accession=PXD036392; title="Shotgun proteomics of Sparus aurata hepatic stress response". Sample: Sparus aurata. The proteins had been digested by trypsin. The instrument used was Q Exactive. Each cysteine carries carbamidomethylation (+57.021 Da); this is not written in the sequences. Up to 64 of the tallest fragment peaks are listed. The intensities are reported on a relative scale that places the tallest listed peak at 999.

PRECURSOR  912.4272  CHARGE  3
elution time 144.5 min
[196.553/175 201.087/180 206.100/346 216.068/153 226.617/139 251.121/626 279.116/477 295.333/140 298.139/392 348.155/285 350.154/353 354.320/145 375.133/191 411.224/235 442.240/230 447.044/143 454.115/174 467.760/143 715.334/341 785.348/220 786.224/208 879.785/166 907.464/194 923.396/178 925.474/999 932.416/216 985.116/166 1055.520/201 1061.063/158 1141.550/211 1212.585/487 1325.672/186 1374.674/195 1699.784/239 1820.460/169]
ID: MFAEFPAELMQDLASEPLTENSHK
Certainty: 90%
Close rivals: none
Modifications: none | Formula: C120H183N29O40S2 | Precursor mass error: -0.8 ppm | Share of listed intensity explained: 64% | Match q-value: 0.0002 | Protein match: folate gamma-glutamyl hydrolase (GGH, A0A671XSR7) | Protein's organism: Sparus aurata
What each peak is: 201.087 = internal AE, 251.121 = a2+, 279.116 = b2+, 298.139 = internal PAE, 348.155 = internal FAE, 350.154 = b3+, 375.133 = internal MQD, 411.224 = internal PAEL, 715.334 = y6+, 907.464 = y8-H2O+, 923.396 = b8+, 925.474 = y8+, 1055.520 = y19++, 1141.550 = y10+, 1212.585 = y11+, 1325.672 = y12+, 1699.784 = y15+